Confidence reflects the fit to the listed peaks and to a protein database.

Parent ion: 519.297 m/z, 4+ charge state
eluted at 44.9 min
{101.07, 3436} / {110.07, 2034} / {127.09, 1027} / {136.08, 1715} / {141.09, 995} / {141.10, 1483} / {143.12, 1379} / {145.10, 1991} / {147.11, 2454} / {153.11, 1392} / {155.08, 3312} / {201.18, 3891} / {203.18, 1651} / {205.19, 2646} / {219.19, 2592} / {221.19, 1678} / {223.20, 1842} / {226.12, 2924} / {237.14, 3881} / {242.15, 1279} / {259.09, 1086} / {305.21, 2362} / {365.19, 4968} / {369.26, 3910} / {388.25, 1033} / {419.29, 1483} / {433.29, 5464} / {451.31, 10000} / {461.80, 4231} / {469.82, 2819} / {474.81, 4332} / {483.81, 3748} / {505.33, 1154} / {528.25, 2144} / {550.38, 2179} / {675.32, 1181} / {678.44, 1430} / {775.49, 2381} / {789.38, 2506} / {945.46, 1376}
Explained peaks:
- 101.07: Imm-Q
- 110.07: Imm-H
- 136.08: Imm-Y
- 226.12: internal PGA
- 237.14: b2
- 305.21: intact tag
- 365.19: b3
- 388.25: y5^2
- 451.31: y1
- 528.25: b4
- 550.38: y2
- 675.32: b5
- 678.44: y4
- 775.49: y5
- 789.38: b6
- 945.46: b8
Match: VHQYFNVGLIQPGAVK[iTRAQ8plex] (almost certain)
Mods: an iTRAQ 8-plex tag on K16; Formula: C90[13C]7H152N25[15N]O24; Intensity explained: 44%; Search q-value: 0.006; Residues the ladder does not order: V1-H2, V7-G8, L9-Q11, G13-A14

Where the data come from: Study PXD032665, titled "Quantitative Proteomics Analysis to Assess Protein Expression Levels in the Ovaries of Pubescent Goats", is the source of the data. Derived from Capra hircus. Recorded for this sample: strain: Anhui white goat; material: ovary; itraq mix: prepubertal and pubertal ovaries. Digested with trypsin. The spectra were recorded on Q Exactive HF.